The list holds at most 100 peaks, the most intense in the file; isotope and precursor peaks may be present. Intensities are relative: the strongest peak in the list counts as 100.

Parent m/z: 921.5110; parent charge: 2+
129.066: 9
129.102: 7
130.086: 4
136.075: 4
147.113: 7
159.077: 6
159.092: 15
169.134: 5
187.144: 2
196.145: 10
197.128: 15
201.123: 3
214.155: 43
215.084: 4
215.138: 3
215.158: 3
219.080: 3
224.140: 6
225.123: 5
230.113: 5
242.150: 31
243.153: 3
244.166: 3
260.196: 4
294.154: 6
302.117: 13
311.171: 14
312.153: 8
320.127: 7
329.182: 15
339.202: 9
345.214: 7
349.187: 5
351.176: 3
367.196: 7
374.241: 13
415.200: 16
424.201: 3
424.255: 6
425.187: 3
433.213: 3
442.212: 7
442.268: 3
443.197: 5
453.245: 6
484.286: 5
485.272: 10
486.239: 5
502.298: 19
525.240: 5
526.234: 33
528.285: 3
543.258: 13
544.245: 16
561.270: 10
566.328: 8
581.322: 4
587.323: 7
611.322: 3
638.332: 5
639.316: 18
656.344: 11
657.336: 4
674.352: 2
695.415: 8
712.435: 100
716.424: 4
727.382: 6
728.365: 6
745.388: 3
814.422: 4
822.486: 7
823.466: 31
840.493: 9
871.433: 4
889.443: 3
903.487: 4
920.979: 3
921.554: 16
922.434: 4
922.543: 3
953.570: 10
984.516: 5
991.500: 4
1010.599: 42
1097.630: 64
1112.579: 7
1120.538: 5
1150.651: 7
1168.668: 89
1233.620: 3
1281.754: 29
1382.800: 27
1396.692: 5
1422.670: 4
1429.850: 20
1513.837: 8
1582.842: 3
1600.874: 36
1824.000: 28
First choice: QISMTIASGIQPIQNLK (0.99)
PTMs: none; Chemical formula: C80H140N22O25S; Error: -0.3 ppm; Bonds covered: 14 of 16; From protein: Uncharacterized protein (NEMVEDRAFT_v1g186779, A7S7Y8); Protein positions: 100-116; Species: Nematostella vectensis; Neutral mass: 1841.007 Da; Order not fixed by the main ion series: Q1-I2, P12-I13
Annotation: 712.435: y6, 1168.668: y11, 1097.630: y10, 214.155: a2, 1010.599: y9, 1600.874: y15, 823.466: y7-17, 242.150: b2, 1281.754: y12, 1382.800: y13, 502.298: y4, 544.245: b5-17, 197.128: internal-TI-18, 329.182: b3, 311.171: b3-18, 302.117: internal-SMT-18, 374.241: y3, 543.258: b5-18, 656.344: b6-18, 561.270: b5, 953.570: y8, 485.272: y4-17, 840.493: y7, 339.202: internal-IQP, 312.153: b3-17, 566.328: internal-PIQNL, 1513.837: y14, 695.415: y6-17, 442.212: b4-18, 320.127: internal-SMT, 129.102: y1-18, 147.113: y1, 1112.579: b11-18, 1150.651: y11-18, 224.140: b2-18, 453.245: internal-PIQN, 728.365: b7-17, 727.382: b7-18, 159.077: internal-AS, 225.123: b2-17, 443.197: b4-17, 484.286: y4-18, 984.516: b10-18, 130.086: y1-17, 871.433: b9-18, 260.196: y2, 745.388: b7, 219.080: internal-SM, 215.138: internal-TI, 433.213: internal-ISMT, 215.158: a2 iso1, 243.153: b2 iso1, 201.123: internal-IS, 889.443: b9, 674.352: b6, 187.144: internal-TI-28

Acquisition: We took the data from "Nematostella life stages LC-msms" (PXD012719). This sample is of Nematostella vectensis origin. Peptides were produced with trypsin as the protease. The data come from Q Exactive. Fragment peaks have been charge-reduced to 1+ wherever their charge could be determined.